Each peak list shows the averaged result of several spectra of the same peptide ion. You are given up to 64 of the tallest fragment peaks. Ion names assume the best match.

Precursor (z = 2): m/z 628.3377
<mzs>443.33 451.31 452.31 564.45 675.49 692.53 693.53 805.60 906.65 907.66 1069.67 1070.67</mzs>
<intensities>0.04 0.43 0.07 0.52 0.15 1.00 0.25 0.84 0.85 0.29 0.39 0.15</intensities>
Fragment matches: 564.45 (y4) | 692.53 (y5 +Q) | 805.60 (y6 +L) | 906.65 (y7 +T) | 1069.67 (y8 +Y) | 451.31 (b4 or y3) | 675.49 (y5-NH3 or b6-NH3) | 693.53 (y5 M+1) | 907.66 (y7 M+1) | 1070.67 (y8 M+1)
ID: GEYTLQLYIR, near certain
Chemical formula: C58H90N14O17
Cleavages seen: 5 of 9
Order not shown by the fragments: G1-E2, L7-R10

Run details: Sampled organism(s): Zea mays. Fragmentation = HCD. The fragment scans are low resolution (about ±0.5 m/z).